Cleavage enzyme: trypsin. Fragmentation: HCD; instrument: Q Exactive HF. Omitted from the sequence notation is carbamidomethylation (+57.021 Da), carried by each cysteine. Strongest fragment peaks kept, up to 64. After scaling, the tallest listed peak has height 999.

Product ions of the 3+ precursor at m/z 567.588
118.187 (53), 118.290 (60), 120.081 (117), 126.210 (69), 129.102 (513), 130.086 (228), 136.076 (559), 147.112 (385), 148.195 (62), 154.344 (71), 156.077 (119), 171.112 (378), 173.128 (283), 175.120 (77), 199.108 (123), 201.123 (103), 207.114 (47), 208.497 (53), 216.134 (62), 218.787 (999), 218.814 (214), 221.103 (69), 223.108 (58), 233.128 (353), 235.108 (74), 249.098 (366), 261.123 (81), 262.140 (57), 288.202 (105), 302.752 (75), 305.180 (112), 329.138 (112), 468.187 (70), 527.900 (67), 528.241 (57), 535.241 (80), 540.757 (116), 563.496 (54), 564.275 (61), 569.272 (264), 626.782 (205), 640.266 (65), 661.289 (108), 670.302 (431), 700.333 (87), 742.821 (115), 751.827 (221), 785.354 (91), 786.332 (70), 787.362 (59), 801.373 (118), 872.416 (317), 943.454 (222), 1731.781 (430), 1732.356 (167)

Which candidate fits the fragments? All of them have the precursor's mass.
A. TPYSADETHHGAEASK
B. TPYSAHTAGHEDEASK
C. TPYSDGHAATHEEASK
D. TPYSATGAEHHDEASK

Best fit: C
Number of matched b and y ions: 6 for A, 6 for B, 12 for C and 6 for D.

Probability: 0.99
Marked peaks: y1-H2O (129.102); y1-NH3 (130.086); imm. Y (136.076); y1 (147.112); a2 (171.112); b2 (199.108); y2-H2O (216.134); int(PY-CO) (233.128); int(PY) (261.123); y3 (305.180); y10²⁺ (540.757); y11²⁺ (569.272); y12²⁺ (626.782); y13-H2O²⁺ (661.289); y13²⁺ (670.302); y6 (700.333); y14-H2O²⁺ (742.821); y14²⁺ (751.827); y7 (801.373); y8 (872.416); y9 (943.454)